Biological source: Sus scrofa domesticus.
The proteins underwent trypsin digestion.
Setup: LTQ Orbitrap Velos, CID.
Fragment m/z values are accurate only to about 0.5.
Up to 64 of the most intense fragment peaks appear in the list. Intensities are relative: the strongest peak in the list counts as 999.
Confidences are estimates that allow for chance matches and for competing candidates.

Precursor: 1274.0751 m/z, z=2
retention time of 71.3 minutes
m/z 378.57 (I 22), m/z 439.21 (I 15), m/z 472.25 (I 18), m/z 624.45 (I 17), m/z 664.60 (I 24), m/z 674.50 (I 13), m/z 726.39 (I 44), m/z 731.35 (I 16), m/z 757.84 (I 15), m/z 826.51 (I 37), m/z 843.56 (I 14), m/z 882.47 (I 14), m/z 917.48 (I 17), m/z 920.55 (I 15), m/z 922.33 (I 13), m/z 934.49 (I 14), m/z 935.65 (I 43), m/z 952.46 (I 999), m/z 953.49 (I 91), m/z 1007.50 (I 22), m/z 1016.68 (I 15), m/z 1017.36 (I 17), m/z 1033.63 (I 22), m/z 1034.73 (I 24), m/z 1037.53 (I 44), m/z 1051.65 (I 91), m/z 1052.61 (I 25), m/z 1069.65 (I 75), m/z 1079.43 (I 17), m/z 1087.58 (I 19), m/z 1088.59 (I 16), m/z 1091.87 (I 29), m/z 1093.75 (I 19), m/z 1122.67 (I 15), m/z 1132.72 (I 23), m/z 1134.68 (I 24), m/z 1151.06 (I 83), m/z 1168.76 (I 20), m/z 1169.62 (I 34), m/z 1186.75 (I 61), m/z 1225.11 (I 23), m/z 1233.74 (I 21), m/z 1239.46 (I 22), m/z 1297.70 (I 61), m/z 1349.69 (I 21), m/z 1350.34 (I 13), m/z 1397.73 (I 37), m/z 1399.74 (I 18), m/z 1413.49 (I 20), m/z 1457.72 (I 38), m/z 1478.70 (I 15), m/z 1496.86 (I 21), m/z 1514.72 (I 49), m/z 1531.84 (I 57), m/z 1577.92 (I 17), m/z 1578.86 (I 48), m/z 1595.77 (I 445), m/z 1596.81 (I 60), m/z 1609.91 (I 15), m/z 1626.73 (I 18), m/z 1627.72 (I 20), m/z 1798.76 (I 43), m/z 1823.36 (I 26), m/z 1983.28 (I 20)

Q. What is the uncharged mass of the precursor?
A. The neutral mass is 2546.136 Da, from (m/z − 1.00728) × 2.

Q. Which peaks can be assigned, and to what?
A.
726.39: y5
920.55: b8
952.46: y7
953.49: y7 iso1
1033.63: b9
1051.65: y8
1052.61: y8 iso1
1069.65: y18²⁺
1132.72: y9-H2O
1151.06: y19²⁺
1233.74: b11-NH3
1297.70: y10
1397.73: b12
1457.72: y11
1496.86: b13
1514.72: y12
1578.86: b14-NH3
1595.77: b14
1596.81: b14 iso1
1627.72: y13
1798.76: y15

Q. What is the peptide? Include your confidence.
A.
#1 VFYPELGNLGC(+57.02)M(+15.99)VVPEC(+57.02)NNYR, probability 99%

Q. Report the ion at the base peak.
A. The signal at m/z 952.46 is annotated y7: the last 7 residues (PECNNYR), charge 1+.